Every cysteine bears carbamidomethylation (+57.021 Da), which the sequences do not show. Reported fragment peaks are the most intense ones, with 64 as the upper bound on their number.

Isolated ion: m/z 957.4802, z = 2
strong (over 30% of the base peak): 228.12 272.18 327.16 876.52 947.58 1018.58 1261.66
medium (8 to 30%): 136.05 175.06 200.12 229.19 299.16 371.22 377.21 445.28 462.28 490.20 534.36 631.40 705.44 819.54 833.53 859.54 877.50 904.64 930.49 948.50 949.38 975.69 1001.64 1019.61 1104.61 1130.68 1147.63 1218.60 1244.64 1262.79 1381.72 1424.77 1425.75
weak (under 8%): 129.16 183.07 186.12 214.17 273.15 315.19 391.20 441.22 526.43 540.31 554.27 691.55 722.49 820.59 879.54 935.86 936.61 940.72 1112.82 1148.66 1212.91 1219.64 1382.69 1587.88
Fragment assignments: 136.05 = immonium Y; 175.06 = y1; 200.12 = a2; 228.12 = b2; 272.18 = y2; 299.16 = a3; 327.16 = b3; 371.22 = y3; 462.28 = a4; 490.20 = b4; 534.36 = y4; 631.40 = y11++; 705.44 = y5; 819.54 = y6; 820.59 = y6 isotope; 859.54 = y7-NH3; 876.52 = y7; 877.50 = y7 isotope; 879.54 = b7-NH3; 930.49 = y8-NH3; 947.58 = y8; 1001.64 = y9-NH3; 1018.58 = y9; 1019.61 = y9 isotope; 1130.68 = y10-NH3; 1147.63 = y10; 1148.66 = y10 isotope; 1244.64 = y11-NH3; 1261.66 = y11; 1262.79 = y11 isotope; 1424.77 = y12; 1425.75 = y12 isotope; 1587.88 = y13
Sequence: INVYYNEAAGNK[+43.0058]YVPR 0.90
Modified residues: carbamylation on K12 | Elemental formula: C86H128N24O26 | Precursor error: +1.4 ppm | Share of listed intensity explained: 73% | Protein match: Tubulin beta-2A chain (Tubb2a, Q7TMM9) | Measured neutral mass: 1912.946 Da

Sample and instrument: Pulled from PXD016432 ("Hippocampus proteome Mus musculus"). Material from Mus musculus was analysed. Proteins were digested with trypsin. MS instrument: Orbitrap Fusion ETD | fragmentation: HCD. Fragment tolerance: 0.5 m/z.